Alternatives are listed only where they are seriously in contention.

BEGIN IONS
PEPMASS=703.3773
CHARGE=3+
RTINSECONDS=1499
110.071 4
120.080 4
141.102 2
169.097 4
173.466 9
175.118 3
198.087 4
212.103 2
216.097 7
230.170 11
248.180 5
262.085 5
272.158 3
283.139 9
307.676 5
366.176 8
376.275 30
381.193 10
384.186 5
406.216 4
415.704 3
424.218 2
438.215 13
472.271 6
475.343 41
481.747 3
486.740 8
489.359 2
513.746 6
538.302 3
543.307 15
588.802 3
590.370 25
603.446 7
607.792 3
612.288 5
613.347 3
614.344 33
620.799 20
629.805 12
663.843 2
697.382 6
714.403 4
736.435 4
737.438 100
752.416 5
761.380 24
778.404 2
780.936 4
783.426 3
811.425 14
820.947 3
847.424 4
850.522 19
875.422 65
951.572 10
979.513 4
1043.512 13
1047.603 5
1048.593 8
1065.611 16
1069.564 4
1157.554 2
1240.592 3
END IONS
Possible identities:
* [TMT6plex]-NQAAM[Oxidation]NPANTIFDVK[TMT6plex] [99%]
Modifications: a TMT 6/10/11-plex tag on the N-terminus, oxidation on M5 and a TMT 6/10/11-plex tag on K15
Monoisotopic mass: 2107.1138 Da
Error: -1.8 ppm
Explained intensity: 74%
Bond coverage: 12 of 14
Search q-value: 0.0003
Source protein: Ribosome-associated molecular chaperone SSB1 (SSB1, G0SCU5)
Residues whose order the peaks leave open: N1-Q2, P7-A8
Annotated peaks:
120.080: imm. F
141.102: int(PA-CO)
169.097: int(PA)
198.087: int(NT-H2O)
212.103: int(NP)
216.097: int(NT)
230.170: tag ion
262.085: int(M[Oxidation]N)
283.139: int(NPA)
376.275: y1
384.186: int(PANT)
472.271: b2
475.343: y2
543.307: b3
590.370: y3
614.344: b4
697.382: b5-CH4SO
737.438: y4
761.380: b5
811.425: b6-CH4SO
847.424: a6
850.522: y5
875.422: b6
951.572: y6
979.513: b8-CH4SO
1043.512: b8
1047.603: y7-H2O
1048.593: y7-NH3
1065.611: y7
1157.554: b9
1240.592: b10-H2O

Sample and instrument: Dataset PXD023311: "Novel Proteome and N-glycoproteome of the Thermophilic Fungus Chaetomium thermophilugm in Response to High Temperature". Material from Thermochaetoides thermophila was analysed. Sample details: strain: CGMCC 3.17990; material: mycelium; medium: CCM medium; time: 3 days growth; temperature: 30, 50 and 55 °C mixed in one TMT set; fraction: 8. The digesting enzyme was trypsin. Instrument and fragmentation method: Q Exactive Plus, HCD.